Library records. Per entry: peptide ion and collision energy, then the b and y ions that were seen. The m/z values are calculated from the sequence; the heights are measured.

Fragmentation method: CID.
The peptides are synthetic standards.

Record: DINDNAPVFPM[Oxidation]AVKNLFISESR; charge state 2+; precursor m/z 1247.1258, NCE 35
> pico 478.226 intens. 14 "y4"
> pico 591.310 intens. 7 "y5"
> pico 643.268 intens. 21 "b6"
> pico 738.378 intens. 14 "y6"
> pico 754.401 intens. 14 "y13(2+)"
> pico 827.935 intens. 7 "y14(2+)"
> pico 839.389 intens. 7 "b8"
> pico 925.995 intens. 71 "y16(2+)"
> pico 961.514 intens. 21 "y17(2+)"
> pico 965.505 intens. 29 "y8"
> pico 986.458 intens. 57 "b9"
> pico 1018.535 intens. 100 "y18(2+)"
> pico 1076.049 intens. 7 "y19(2+)"
> pico 1093.600 intens. 29 "y9"
> pico 1116.554 intens. 14 "b20(2+)"
> pico 1133.070 intens. 21 "y20(2+)"
> pico 1160.070 intens. 14 "b21(2+)"
> pico 1189.612 intens. 86 "y21(2+)"
> pico 1192.668 intens. 21 "y10"
> pico 1230.546 intens. 29 "b11"
> pico 1263.706 intens. 14 "y11"
> pico 1400.651 intens. 7 "b13"
> pico 1507.794 intens. 64 "y13"
> pico 1654.862 intens. 29 "y14"
> pico 1850.983 intens. 36 "y16"
> pico 1902.942 intens. 7 "b17"

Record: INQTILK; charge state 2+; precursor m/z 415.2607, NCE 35
> pico 147.113 intens. 13 "y1"
> pico 228.134 intens. 32 "b2"
> pico 237.668 intens. 1 "y4(2+)"
> pico 260.197 intens. 19 "y2"
> pico 301.697 intens. 1 "y5(2+)"
> pico 356.193 intens. 8 "b3"
> pico 358.719 intens. 6 "y6(2+)"
> pico 373.281 intens. 7 "y3"
> pico 457.241 intens. 4 "b4"
> pico 474.329 intens. 26 "y4"
> pico 570.325 intens. 8 "b5"
> pico 602.387 intens. 100 "y5"
> pico 683.409 intens. 11 "b6"
> pico 716.430 intens. 78 "y6"

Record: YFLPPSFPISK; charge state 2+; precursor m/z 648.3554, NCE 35
> pico 311.139 intens. 36 "b2"
> pico 424.223 intens. 24 "b3"
> pico 436.747 intens. 20 "y8(2+)"
> pico 444.282 intens. 2 "y4"
> pico 493.289 intens. 22 "y9(2+)"
> pico 521.276 intens. 1 "b4"
> pico 591.350 intens. 1 "y5"
> pico 775.435 intens. 6 "y7"
> pico 852.429 intens. 2 "b7"
> pico 872.488 intens. 100 "y8"
> pico 985.572 intens. 17 "y9"
> pico 1062.566 intens. 2 "b9"

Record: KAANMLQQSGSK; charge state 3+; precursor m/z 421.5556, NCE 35
> pico 147.113 intens. 9 "y1"
> pico 200.139 intens. 1 "b2"
> pico 253.632 intens. 4 "y5(2+)"
> pico 258.634 intens. 5 "b5(2+)"
> pico 271.176 intens. 2 "b3"
> pico 291.166 intens. 4 "y3"
> pico 315.176 intens. 54 "b6(2+)"
> pico 317.661 intens. 11 "y6(2+)"
> pico 374.203 intens. 9 "y7(2+)"
> pico 378.198 intens. 16 "y4"
> pico 379.205 intens. 31 "b7(2+)"
> pico 385.219 intens. 11 "b4"
> pico 439.724 intens. 6 "y8(2+)"
> pico 443.234 intens. 13 "b8(2+)"
> pico 486.750 intens. 5 "b9(2+)"
> pico 496.745 intens. 3 "y9(2+)"
> pico 506.257 intens. 40 "y5"
> pico 515.261 intens. 4 "b10(2+)"
> pico 516.260 intens. 82 "b5"
> pico 532.264 intens. 6 "y10(2+)"
> pico 558.777 intens. 18 "b11(2+)"
> pico 567.782 intens. 24 "y11(2+)"
> pico 629.344 intens. 12 "b6"
> pico 634.315 intens. 100 "y6"
> pico 747.400 intens. 3 "y7"
> pico 757.403 intens. 3 "b7"

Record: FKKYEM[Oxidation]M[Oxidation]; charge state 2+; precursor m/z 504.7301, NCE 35
> pico 166.053 intens. 8 "y1"
> pico 276.171 intens. 30 "b2"
> pico 313.089 intens. 21 "y2"
> pico 404.266 intens. 6 "b3"
> pico 422.207 intens. 14 "b6(2+)"
> pico 431.196 intens. 23 "y6(2+)"
> pico 442.131 intens. 5 "y3"
> pico 567.329 intens. 12 "b4"
> pico 605.195 intens. 17 "y4"
> pico 696.372 intens. 19 "b5"
> pico 733.290 intens. 100 "y5"
> pico 843.407 intens. 20 "b6"
> pico 861.384 intens. 9 "y6"

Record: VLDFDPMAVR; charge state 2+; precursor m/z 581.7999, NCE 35
> pico 175.119 intens. 2 "y1"
> pico 213.160 intens. 19 "b2"
> pico 274.187 intens. 4 "y2"
> pico 287.163 intens. 2 "y5(2+)"
> pico 328.187 intens. 19 "b3"
> pico 345.224 intens. 3 "y3"
> pico 475.255 intens. 11 "b4"
> pico 476.265 intens. 5 "y4"
> pico 532.266 intens. 9 "y9(2+)"
> pico 573.318 intens. 64 "y5"
> pico 590.282 intens. 17 "b5"
> pico 688.345 intens. 32 "y6"
> pico 818.375 intens. 2 "b7"
> pico 835.413 intens. 30 "y7"
> pico 889.412 intens. 4 "b8"
> pico 950.440 intens. 100 "y8"
> pico 988.481 intens. 6 "b9"
> pico 1063.524 intens. 3 "y9"

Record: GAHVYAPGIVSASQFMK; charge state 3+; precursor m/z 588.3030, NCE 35
> pico 277.144 intens. 2 "y4(2+)"
> pico 278.153 intens. 3 "y2"
> pico 377.188 intens. 1 "b8(2+)"
> pico 399.694 intens. 5 "y7(2+)"
> pico 425.222 intens. 4 "y3"
> pico 433.730 intens. 30 "b9(2+)"
> pico 449.229 intens. 20 "y8(2+)"
> pico 483.264 intens. 97 "b10(2+)"
> pico 526.780 intens. 100 "b11(2+)"
> pico 528.257 intens. 4 "b5"
> pico 534.281 intens. 1 "y10(2+)"
> pico 553.280 intens. 23 "y4"
> pico 562.298 intens. 33 "b12(2+)"
> pico 599.294 intens. 5 "b6"
> pico 605.814 intens. 8 "b13(2+)"
> pico 640.312 intens. 16 "y5"
> pico 669.844 intens. 7 "b14(2+)"
> pico 696.346 intens. 1 "b7"
> pico 699.858 intens. 2 "y13(2+)"
> pico 711.349 intens. 47 "y6"
> pico 743.378 intens. 28 "b15(2+)"
> pico 749.392 intens. 2 "y14(2+)"
> pico 753.368 intens. 5 "b8"
> pico 798.381 intens. 57 "y7"
> pico 808.898 intens. 40 "b16(2+)"
> pico 853.440 intens. 1 "y16(2+)"
> pico 866.452 intens. 28 "b9"
> pico 897.450 intens. 7 "y8"
> pico 965.520 intens. 5 "b10"

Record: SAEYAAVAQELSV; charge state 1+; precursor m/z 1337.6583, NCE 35
> pico 575.304 intens. 21 "y5"
> pico 593.257 intens. 16 "b6"
> pico 692.325 intens. 32 "b7"
> pico 745.409 intens. 42 "y7"
> pico 763.362 intens. 53 "b8"
> pico 816.446 intens. 11 "y8"
> pico 887.483 intens. 11 "y9"
> pico 891.421 intens. 53 "b9"
> pico 1020.463 intens. 100 "b10"
> pico 1050.547 intens. 11 "y10"
> pico 1133.547 intens. 100 "b11"
> pico 1179.589 intens. 5 "y11"
> pico 1220.579 intens. 63 "b12"

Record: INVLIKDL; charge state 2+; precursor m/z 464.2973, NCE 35
> pico 228.134 intens. 25 "b2"
> pico 247.129 intens. 5 "y2"
> pico 327.203 intens. 19 "b3"
> pico 341.237 intens. 13 "b6(2+)"
> pico 350.734 intens. 3 "y6(2+)"
> pico 375.224 intens. 13 "y3"
> pico 398.750 intens. 100 "b7(2+)"
> pico 407.755 intens. 79 "y7(2+)"
> pico 440.287 intens. 17 "b4"
> pico 488.308 intens. 20 "y4"
> pico 553.371 intens. 7 "b5"
> pico 601.392 intens. 29 "y5"
> pico 681.466 intens. 23 "b6"
> pico 700.460 intens. 28 "y6"
> pico 796.493 intens. 14 "b7"
> pico 814.503 intens. 8 "y7"